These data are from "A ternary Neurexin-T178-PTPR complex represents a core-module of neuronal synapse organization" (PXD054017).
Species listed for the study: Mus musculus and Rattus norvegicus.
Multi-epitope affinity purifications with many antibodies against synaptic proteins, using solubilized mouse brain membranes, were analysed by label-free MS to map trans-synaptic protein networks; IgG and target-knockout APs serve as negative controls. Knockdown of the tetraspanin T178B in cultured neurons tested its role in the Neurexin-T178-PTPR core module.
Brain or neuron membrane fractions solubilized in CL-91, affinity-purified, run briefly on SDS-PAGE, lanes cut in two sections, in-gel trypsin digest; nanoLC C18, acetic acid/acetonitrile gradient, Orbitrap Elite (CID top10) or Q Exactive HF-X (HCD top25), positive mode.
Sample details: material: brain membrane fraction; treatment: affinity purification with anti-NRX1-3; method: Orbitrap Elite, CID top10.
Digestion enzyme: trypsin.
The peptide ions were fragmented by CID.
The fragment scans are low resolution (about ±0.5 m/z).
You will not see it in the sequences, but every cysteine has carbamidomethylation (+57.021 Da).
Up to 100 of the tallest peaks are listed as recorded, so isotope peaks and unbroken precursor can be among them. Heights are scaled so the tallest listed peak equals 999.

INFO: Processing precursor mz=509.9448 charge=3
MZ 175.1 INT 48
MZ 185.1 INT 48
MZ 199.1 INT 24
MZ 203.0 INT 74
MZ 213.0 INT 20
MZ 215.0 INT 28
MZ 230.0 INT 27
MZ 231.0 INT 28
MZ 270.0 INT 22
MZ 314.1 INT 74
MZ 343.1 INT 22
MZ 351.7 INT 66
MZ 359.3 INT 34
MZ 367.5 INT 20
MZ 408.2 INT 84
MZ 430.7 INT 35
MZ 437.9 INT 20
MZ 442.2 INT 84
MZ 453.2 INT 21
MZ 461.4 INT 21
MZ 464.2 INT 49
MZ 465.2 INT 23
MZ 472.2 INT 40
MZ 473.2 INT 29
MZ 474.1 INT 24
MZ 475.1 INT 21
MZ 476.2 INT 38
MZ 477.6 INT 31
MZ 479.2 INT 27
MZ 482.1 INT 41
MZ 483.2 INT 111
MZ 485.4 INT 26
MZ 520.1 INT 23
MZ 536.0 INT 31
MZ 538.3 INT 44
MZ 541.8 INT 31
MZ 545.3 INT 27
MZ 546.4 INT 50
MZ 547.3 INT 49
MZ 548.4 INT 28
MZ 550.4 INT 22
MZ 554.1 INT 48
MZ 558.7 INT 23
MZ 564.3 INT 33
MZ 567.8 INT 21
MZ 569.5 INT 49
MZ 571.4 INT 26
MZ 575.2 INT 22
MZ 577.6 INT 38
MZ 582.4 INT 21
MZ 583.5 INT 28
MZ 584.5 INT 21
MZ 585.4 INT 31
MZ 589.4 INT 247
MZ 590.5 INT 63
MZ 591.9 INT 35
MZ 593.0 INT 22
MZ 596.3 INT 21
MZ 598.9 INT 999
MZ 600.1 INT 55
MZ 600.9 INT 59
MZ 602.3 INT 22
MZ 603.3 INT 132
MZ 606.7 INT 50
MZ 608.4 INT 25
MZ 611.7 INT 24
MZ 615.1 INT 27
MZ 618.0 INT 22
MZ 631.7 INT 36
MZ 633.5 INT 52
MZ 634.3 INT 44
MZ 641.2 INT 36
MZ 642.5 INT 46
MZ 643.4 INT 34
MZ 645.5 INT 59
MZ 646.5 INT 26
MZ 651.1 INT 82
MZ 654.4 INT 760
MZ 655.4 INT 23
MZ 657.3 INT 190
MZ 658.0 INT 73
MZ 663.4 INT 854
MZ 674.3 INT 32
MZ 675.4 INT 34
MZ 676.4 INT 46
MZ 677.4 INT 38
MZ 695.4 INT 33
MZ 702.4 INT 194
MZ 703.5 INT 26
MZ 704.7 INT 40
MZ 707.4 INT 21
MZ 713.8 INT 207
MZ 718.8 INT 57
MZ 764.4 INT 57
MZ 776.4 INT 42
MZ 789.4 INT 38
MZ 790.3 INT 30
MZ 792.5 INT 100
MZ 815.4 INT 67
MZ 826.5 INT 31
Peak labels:
203.0,b2
408.2,y7++
442.2,y4
589.4,y5
590.5,y5 iso1
598.9,y11++
702.4,y6
703.5,y6 iso1
713.8,y13++
815.4,y7
826.5,b8
Match: TTEPNGLILFTHGK (confidence 0.99)
Modified residues: none | Molecular formula: C69H110N18O21 | Error: +2.1 ppm | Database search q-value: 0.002 | Precursor neutral mass: 1526.813 Da | Order taken from the database: P4-L7, T11-K14